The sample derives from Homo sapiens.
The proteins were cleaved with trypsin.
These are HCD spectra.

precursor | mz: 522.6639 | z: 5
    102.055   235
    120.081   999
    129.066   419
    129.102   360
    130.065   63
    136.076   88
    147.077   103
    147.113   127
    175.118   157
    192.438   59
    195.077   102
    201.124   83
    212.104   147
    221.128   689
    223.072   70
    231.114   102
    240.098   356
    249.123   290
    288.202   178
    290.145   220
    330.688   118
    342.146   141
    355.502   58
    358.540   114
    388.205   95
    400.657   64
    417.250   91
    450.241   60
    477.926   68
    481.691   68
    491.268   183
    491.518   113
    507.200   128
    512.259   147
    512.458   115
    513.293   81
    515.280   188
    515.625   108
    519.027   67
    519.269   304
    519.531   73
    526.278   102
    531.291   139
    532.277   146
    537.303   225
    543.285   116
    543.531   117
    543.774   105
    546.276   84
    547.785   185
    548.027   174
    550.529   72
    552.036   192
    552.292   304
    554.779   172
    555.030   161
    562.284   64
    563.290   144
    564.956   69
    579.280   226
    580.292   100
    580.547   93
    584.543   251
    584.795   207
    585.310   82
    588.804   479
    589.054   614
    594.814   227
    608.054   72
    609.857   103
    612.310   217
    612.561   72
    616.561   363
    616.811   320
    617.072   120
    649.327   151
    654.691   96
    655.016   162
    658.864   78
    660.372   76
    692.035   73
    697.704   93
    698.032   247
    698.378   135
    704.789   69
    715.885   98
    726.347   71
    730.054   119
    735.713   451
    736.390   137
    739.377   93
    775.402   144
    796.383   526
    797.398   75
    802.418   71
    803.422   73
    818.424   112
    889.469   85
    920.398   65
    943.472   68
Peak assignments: 120.081 = imm. F; 735.713 = y18^3; 240.098 = b2-18; 519.269 = precursor-17^5; 102.055 = a1; 594.814 = y10^2; 537.303 = y9^2; 612.310 = b15^3; 515.280 = y13^3; 288.202 = y2; 175.118 = y1; 532.277 = y4; 775.402 = y6; 330.688 = y5^2; 358.540 = y9^3; 715.885 = y12^2; 654.691 = y16^3; 388.205 = y6^2; 697.704 = y17^3; 417.250 = y3; 658.864 = y11^2; 660.372 = y5
Candidate peptides: {"EQFNEFRDLNKDGKLDKDEIR": "99%"}
Theoretical neutral mass: 2608.2881 Da
Backbone bonds with an ion: 14 of 20
Source protein: Reticulocalbin-1 (RCN1, Q15293)
Organism: Homo sapiens
Observed mass: 2608.283 Da